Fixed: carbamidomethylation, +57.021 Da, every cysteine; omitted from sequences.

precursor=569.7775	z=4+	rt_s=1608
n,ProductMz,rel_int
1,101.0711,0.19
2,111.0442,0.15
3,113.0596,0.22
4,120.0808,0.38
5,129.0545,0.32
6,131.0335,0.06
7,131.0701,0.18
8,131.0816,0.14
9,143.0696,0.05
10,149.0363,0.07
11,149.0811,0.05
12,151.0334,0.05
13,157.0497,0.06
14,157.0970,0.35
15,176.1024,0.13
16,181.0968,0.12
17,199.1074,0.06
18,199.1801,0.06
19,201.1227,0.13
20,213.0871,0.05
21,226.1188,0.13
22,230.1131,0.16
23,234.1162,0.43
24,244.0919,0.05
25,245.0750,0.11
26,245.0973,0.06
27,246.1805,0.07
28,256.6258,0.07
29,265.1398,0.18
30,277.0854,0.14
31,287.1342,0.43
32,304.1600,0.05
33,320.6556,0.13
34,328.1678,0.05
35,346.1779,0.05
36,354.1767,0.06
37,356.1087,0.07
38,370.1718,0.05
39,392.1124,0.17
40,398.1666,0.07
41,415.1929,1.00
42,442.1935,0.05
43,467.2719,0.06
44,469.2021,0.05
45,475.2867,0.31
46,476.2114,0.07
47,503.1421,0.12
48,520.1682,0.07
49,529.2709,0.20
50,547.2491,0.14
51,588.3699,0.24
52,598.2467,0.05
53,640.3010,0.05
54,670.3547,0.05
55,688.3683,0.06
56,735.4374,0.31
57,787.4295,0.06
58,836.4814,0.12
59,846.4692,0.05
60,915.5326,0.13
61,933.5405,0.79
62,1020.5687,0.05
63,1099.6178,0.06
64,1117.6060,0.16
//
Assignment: GTQQPQQDEM(+15.99)PSPTFLTQVK (high)
Modifications: oxidation on M10 | Theoretical neutral mass: 2275.0791 Da | Precursor error: +0.8 ppm | Explained intensity: 59% | Bonds covered: 10 of 19 | Source protein: Apolipoprotein C-II (APOC2, P02655) | Position in protein: 22-41 | Organism: Homo sapiens | Residues whose order the peaks leave open: G1-Q3, P5-Q6, Q7-P11, T17-Q18, V19-K20
Fragment assignments: {"246.1805": "y2+", "475.2867": "y4+", "588.3699": "y5+", "735.4374": "y6+", "836.4814": "y7+", "933.5405": "y8+", "467.2719": "y8++", "1020.5687": "y9+", "287.1342": "b3+", "415.1929": "b4+", "640.3010": "b6+", "915.5326": "y8-H2O+", "1099.6178": "y10-H2O+", "398.1666": "b4-NH3+", "131.0816": "a2+", "181.0968": "int(PT-H2O)", "199.1074": "int(PT)", "226.1188": "int(QP)", "230.1131": "int(TQ)", "244.0919": "int(QD)", "245.0750": "int(DE)", "277.0854": "int(EM(+15.99))", "346.1779": "int(PTF)", "354.1767": "int(QQP)", "392.1124": "int(DEM(+15.99))", "469.2021": "int(PQQD)", "520.1682": "int(QDEM(+15.99))", "598.2467": "int(PQQDE)", "688.3683": "int(PTFLTQ)", "101.0711": "Imm-Q", "120.0808": "Imm-F"}

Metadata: Sample from Homo sapiens. The sample: material: high density lipoprotein (HDL) particles; clinical group: healthy control; fraction: SCX salt step 2 mM; method: 2D SCX/RP LC-MS/MS, Q Exactive. Fragmentation type: HCD.